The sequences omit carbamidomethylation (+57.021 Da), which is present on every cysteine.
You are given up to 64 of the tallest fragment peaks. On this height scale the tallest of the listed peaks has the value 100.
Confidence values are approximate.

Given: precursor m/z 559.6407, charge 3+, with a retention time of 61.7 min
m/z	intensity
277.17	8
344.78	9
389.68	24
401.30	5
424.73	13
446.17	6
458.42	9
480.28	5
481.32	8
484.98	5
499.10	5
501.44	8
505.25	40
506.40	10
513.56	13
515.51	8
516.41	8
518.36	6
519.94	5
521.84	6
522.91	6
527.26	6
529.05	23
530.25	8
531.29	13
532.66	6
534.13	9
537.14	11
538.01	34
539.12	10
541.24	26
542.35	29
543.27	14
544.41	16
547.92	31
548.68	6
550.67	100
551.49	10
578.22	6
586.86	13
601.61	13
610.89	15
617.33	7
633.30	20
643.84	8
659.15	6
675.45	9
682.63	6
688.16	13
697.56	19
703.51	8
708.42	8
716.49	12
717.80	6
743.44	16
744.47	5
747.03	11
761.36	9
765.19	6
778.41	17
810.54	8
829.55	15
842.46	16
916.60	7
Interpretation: LAVRYLLSQQGGESR - high
Molecular formula: C72H121N23O23; Theoretical neutral mass: 1675.9006 Da; Precursor mass error: -0.2 ppm; Bond coverage: 10 of 14; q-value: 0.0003; From protein: 3-dehydroquinate dehydratase (yqhS, P54517); Location: 134-148; Species: Bacillus subtilis; Residues whose order the peaks leave open: L1-A2, R4-Y5, S14-R15
Fragment annotation:
277.17	8	unassigned
344.78	9	unassigned
389.68	24	unassigned
401.30	5	unassigned
424.73	13	y(8)^2
446.17	6	unassigned
458.42	9	unassigned
480.28	5	unassigned
481.32	8	y(9)^2
484.98	5	unassigned
499.10	5	unassigned
501.44	8	unassigned
505.25	40	y(5)
506.40	10	y(5) isotope
513.56	13	unassigned
515.51	8	unassigned
516.41	8	unassigned
518.36	6	unassigned
519.94	5	unassigned
521.84	6	unassigned
522.91	6	b(9)^2
527.26	6	unassigned
529.05	23	unassigned
530.25	8	unassigned
531.29	13	unassigned
532.66	6	unassigned
534.13	9	unassigned
537.14	11	unassigned
538.01	34	y(10)^2
539.12	10	unassigned
541.24	26	unassigned
542.35	29	unassigned
543.27	14	unassigned
544.41	16	unassigned
547.92	31	unassigned
548.68	6	unassigned
550.67	100	unassigned
551.49	10	unassigned
578.22	6	unassigned
586.86	13	b(10)^2
601.61	13	unassigned
610.89	15	unassigned
617.33	7	unassigned
633.30	20	y(6)
643.84	8	b(12)^2
659.15	6	unassigned
675.45	9	unassigned
682.63	6	unassigned
688.16	13	unassigned
697.56	19	y(12)^2
703.51	8	unassigned
708.42	8	b(13)^2
716.49	12	b(6)
717.80	6	unassigned
743.44	16	unassigned
744.47	5	unassigned
747.03	11	y(13)^2
761.36	9	y(7)
765.19	6	unassigned
778.41	17	unassigned
810.54	8	unassigned
829.55	15	b(7)
842.46	16	unassigned
916.60	7	b(8)

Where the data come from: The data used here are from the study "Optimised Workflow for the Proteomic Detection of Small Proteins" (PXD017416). Source organism: Bacillus subtilis subsp. subtilis str. 168. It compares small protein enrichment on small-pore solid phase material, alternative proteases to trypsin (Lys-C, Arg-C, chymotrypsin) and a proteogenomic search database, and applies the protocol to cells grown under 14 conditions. Conditions of this sample: strain: 168 trp+; material: cells; extract: Lys-C digest; method: LTQ Orbitrap Elite, CID. Digestion: trypsin. Spectra were acquired by CID fragmentation. Fragment tolerance: 0.5 m/z.